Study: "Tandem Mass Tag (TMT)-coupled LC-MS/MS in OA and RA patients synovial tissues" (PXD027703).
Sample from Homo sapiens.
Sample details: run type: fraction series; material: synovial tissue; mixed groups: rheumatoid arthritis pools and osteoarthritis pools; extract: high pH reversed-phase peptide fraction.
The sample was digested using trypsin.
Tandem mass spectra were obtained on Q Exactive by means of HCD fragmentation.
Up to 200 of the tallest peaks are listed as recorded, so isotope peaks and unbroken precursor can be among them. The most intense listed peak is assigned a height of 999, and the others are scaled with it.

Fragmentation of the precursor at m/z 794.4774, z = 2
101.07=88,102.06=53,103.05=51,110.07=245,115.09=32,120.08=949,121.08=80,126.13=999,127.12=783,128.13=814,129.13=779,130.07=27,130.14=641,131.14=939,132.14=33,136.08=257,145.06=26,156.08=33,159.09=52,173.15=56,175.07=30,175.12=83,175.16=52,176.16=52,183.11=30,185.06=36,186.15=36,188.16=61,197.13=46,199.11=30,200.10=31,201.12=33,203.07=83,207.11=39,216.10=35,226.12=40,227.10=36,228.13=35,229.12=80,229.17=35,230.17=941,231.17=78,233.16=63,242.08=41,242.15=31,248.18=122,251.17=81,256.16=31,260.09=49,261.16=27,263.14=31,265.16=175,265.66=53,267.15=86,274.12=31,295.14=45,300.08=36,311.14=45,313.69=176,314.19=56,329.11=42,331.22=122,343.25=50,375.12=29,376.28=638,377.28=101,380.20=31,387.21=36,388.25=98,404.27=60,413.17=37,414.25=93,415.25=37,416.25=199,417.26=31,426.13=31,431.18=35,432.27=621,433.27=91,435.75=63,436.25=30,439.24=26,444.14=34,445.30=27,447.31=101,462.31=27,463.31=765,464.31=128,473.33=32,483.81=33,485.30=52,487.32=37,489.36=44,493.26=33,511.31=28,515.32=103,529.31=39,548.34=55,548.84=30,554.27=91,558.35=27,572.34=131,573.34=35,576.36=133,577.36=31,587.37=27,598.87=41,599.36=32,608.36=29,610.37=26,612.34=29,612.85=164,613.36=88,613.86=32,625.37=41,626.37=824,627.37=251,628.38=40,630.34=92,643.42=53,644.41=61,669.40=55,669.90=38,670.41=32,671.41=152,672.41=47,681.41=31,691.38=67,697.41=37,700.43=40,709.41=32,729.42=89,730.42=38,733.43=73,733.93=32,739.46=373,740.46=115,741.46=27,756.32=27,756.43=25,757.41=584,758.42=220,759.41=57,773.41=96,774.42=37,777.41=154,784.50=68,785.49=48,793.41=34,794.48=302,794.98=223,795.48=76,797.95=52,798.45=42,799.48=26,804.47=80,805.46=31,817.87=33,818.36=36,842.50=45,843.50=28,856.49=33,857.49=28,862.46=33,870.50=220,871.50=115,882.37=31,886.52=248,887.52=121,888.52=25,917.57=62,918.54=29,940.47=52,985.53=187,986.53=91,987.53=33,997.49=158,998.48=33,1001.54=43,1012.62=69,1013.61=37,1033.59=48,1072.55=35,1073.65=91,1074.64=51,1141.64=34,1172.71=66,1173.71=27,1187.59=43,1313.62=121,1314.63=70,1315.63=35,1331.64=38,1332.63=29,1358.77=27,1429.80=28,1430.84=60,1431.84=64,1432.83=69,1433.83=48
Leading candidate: [+229.1629]-WVGVILDEAK[+229.1629] 0.99
Modifications: a TMT 6/10/11-plex tag on the N-terminus and a TMT 6/10/11-plex tag on K10 | Molecular formula: C69[13C]8H124N14[15N]2O19 | Calculated mass: 1586.9438 Da | Precursor error: -2.2 ppm | Share of listed intensity explained: 41% | Bond coverage: 9 of 9 | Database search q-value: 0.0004 | From protein: Dynactin subunit 1 (DCTN1, Q14203) | Species: Homo sapiens
Fragment ions: y1 376.28, y2 447.31, y3 576.36, y4 691.38, y5 804.47, y6 917.57, y8 1073.65, y9 1172.71, b1 416.25, b2 515.32, b3 572.34, b4 671.41, b5 784.50, b7 1012.62, b8 1141.64, y3-H2O 558.35, a2 487.32, a4 643.42, p-H2O++ 785.49, p++ 794.48, imm E 102.06, imm W 159.09, tag ion 230.17, tag reporter 126.13, tag reporter 127.12, tag reporter 128.13, tag reporter 129.13, tag reporter 130.14, tag reporter 131.14, tag reporter isotope 132.14, tag ion isotope 231.17, y1 isotope 377.28, b1 isotope 417.26, b3 isotope 573.34, y3 isotope 577.36, b4 isotope 672.41, p++ isotope 794.98, p++ 2nd isotope 795.48, b7 isotope 1013.61, y8 isotope 1074.64, y9 isotope 1173.71